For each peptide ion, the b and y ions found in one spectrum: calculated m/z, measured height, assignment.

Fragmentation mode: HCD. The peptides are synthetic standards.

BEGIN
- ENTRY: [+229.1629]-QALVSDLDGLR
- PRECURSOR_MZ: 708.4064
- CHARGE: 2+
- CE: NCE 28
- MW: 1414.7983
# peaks
175.119  160 y1
288.203  10 y2
345.224  999 y3
358.229  210 b1
429.266  120 b2
460.251  10 y4
542.350  140 b3
573.336  380 y5
641.418  140 b4
688.362  20 y6
728.450  30 b5
775.394  50 y7
843.477  270 b6
874.463  60 y8
956.561  20 b7
987.547  40 y9
1058.584  80 y10
1071.588  260 b8
1241.694  20 b10
END

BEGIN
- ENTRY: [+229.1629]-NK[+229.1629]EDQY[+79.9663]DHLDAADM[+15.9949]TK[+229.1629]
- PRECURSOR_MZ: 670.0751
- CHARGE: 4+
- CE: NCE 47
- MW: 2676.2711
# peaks
344.213  110 b1
351.239  80 b2++
376.276  699 y1
415.760  140 b3++
473.274  999 b4++
477.323  410 y2
523.576  170 b8+++
537.303  390 b5++
561.271  20 b9+++
599.613  220 b10+++
623.292  20 b11+++
624.359  40 y3
658.818  150 b6++
716.331  719 b7++
739.386  20 y4
784.861  60 b8++
810.423  20 y5
945.541  50 b4
996.487  20 y7
END

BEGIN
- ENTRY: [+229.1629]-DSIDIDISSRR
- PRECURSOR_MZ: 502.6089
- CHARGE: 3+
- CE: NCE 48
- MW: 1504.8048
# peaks
166.114  20 y2++
175.119  969 y1
209.630  30 y3++
253.146  90 y4++
309.688  440 y5++
331.220  10 y2
345.197  460 b1
367.201  30 y6++
418.252  40 y3
423.743  90 y7++
432.229  819 b2
481.257  20 y8++
505.284  140 y4
545.313  240 b3
581.315  30 y10++
618.368  30 y5
660.340  999 b4
733.395  30 y6
773.424  30 b5
888.451  130 b6
END

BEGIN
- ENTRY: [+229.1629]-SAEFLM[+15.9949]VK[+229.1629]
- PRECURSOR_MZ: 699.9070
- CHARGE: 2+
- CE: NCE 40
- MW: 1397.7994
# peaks
317.202  460 b1
376.276  719 y1
388.239  320 b2
475.344  380 y2
517.282  999 b3
622.380  40 y3
664.350  959 b4
735.464  30 y4
777.434  689 b5
882.532  20 y5
924.470  70 b6
1023.538  30 b7
END